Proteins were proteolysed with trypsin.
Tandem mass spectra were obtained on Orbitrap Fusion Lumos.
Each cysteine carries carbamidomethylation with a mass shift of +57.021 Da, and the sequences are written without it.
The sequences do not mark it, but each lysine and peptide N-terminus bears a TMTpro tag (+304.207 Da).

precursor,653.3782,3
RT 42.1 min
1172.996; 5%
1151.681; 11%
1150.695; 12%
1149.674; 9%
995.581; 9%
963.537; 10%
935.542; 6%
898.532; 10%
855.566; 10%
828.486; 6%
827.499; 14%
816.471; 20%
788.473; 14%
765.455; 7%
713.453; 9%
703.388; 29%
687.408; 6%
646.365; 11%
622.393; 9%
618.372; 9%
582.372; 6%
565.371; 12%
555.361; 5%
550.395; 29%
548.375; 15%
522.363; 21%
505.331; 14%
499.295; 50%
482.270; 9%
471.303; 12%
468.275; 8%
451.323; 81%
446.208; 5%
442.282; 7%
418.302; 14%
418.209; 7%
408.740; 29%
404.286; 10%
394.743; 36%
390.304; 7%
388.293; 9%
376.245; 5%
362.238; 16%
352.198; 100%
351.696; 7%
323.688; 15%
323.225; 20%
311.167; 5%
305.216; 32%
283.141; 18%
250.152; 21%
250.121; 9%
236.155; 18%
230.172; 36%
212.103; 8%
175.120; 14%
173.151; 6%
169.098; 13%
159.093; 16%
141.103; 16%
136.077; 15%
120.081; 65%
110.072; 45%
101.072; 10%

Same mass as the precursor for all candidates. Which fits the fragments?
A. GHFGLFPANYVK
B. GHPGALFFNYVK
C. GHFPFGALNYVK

Option: A; peptide: GHFGLFPANYVK. Matched b and y ions stand at 17 for A, 7 for B and 9 for C.

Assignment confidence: 99%
Interpreted peaks: 352.198 -> b4++ | 451.323 -> y1 | 120.081 -> F immonium | 499.295 -> b2 | 110.072 -> H immonium | 305.216 -> cleaved tag | 408.740 -> b5++ | 550.395 -> y2 | 703.388 -> b4 | 250.152 -> b2++ | 816.471 -> b5 | 283.141 -> int PAN | 362.238 -> b1 | 141.103 -> int PA-CO | 136.077 -> Y immonium | 323.688 -> b3++ | 788.473 -> a5 | 827.499 -> y4 | 169.098 -> int PA | 471.303 -> a2 | 646.365 -> b3 | 898.532 -> y5 | 963.537 -> b6 | 618.372 -> a3 | 713.453 -> y3 | 995.581 -> y6 | 482.270 -> b6++ | 935.542 -> a6 | 446.208 -> int PANY